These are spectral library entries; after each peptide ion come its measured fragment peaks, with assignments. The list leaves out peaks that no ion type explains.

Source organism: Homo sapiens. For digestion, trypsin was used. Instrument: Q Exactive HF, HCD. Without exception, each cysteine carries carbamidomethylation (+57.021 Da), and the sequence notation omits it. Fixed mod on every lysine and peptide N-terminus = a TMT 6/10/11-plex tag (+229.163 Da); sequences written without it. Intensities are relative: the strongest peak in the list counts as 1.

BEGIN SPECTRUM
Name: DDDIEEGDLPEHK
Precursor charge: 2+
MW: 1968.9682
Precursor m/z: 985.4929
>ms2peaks
- 110.072 0.30 (imm(H))
- 230.170 0.80 (intact tag)
- 345.197 0.22 (b1+)
- 364.161 0.05 (int. PEH)
- 376.276 0.53 (y1+)
- 460.224 0.41 (b2+)
- 513.334 0.59 (y2+)
- 557.243 0.04 (b3-H2O+)
- 575.251 1.00 (b3+)
- 624.364 0.04 (y3-H2O+)
- 642.375 0.07 (y3+)
- 660.340 0.05 (a4+)
- 688.335 0.19 (b4+)
- 739.430 0.54 (y4+)
- 789.383 0.10 (a5+)
- 817.378 0.31 (b5+)
- 852.513 0.30 (y5+)
- 918.424 0.06 (a6+)
- 946.420 0.21 (b6+)
- 967.539 0.05 (y6+)
- 976.484 0.03 (prec-H2O++)
- 1003.442 0.05 (b7+)
- 1024.563 0.09 (y7+)
- 1100.458 0.07 (b8-H2O+)
- 1118.468 0.81 (b8+)
- 1153.605 0.06 (y8+)
- 1203.559 0.03 (a9+)
- 1231.551 0.14 (b9+)
- 1328.611 0.03 (b10+)
- 1457.646 0.04 (b11+)
END SPECTRUM
Confidence: 99%

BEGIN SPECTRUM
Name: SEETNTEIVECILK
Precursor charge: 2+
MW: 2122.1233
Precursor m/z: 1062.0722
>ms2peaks
- 133.043 0.05 (imm(C(cam)))
- 216.098 0.05 (int. TN)
- 229.118 0.04 (int. VE)
- 230.170 1.00 (intact tag)
- 289.207 0.10 (a1+)
- 317.202 0.21 (b1+)
- 345.139 0.04 (int. ETN)
- 359.249 0.03 (y1-NH3+)
- 376.276 0.57 (y1+)
- 418.250 0.14 (a2+)
- 446.245 0.22 (b2+)
- 489.360 0.31 (y2+)
- 547.292 0.18 (a3+)
- 575.288 0.29 (b3+)
- 602.443 0.09 (y3+)
- 648.339 0.05 (a4+)
- 676.334 0.12 (b4+)
- 762.382 0.04 (a5+)
- 762.475 0.21 (y4+)
- 790.377 0.22 (b5+)
- 863.430 0.07 (a6+)
- 891.425 0.10 (b6+)
- 891.517 0.16 (y5+)
- 990.586 0.08 (y6+)
- 992.473 0.08 (a7+)
- 1002.457 0.10 (b7-H2O+)
- 1020.468 0.46 (b7+)
- 1103.668 0.04 (y7+)
- 1133.551 0.25 (b8+)
- 1232.622 0.06 (b9+)
- 1232.709 0.05 (y8+)
- 1233.622 0.07 (b9+ 13C)
- 1333.759 0.04 (y9+)
- 1361.661 0.07 (b10+)
- 1362.666 0.08 (b10+ 13C)
- 1521.691 0.04 (b11+)
- 1522.696 0.06 (b11+ 13C)
- 1747.851 0.03 (b13+)
END SPECTRUM
Confidence: 99%

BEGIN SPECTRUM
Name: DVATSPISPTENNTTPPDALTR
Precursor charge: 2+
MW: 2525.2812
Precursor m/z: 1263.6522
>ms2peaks
- 175.119 0.18 (y1+)
- 230.170 0.27 (intact tag)
- 259.140 0.08 (y2-NH3+)
- 284.124 0.05 (int. PDA)
- 298.176 0.03 (int. SPI)
- 310.139 0.09 (int. PPD)
- 345.197 1.00 (b1+)
- 381.176 0.11 (int. PPDA)
- 416.271 0.29 (a2+)
- 443.262 0.04 (y4-NH3+)
- 444.265 0.57 (b2+)
- 460.287 0.77 (y4+)
- 487.307 0.10 (a3+)
- 494.260 0.05 (int. PPDAL)
- 515.302 0.62 (b3+)
- 575.314 0.03 (y5+)
- 588.354 0.11 (a4+)
- 598.339 0.16 (b4-H2O+)
- 616.350 0.35 (b4+)
- 672.366 0.03 (y6+)
- 675.387 0.17 (a5+)
- 685.371 0.21 (b5-H2O+)
- 703.381 0.34 (b5+)
- 752.392 0.09 (y7-NH3+)
- 769.420 0.41 (y7+)
- 782.424 0.06 (b6-H2O+)
- 800.434 0.05 (b6+)
- 870.468 0.04 (y8+)
- 885.525 0.06 (a7+)
- 913.519 0.10 (b7+)
- 972.560 0.03 (a8+)
- 982.540 0.06 (b8-H2O+)
- 1000.549 0.07 (b8+)
- 1199.602 0.04 (y11+)
- 1526.741 0.09 (y14+)
- 1527.742 0.10 (y14+ 13C)
- 1613.776 0.06 (y15+)
- 1823.920 0.09 (y17+)
END SPECTRUM
Confidence: 99%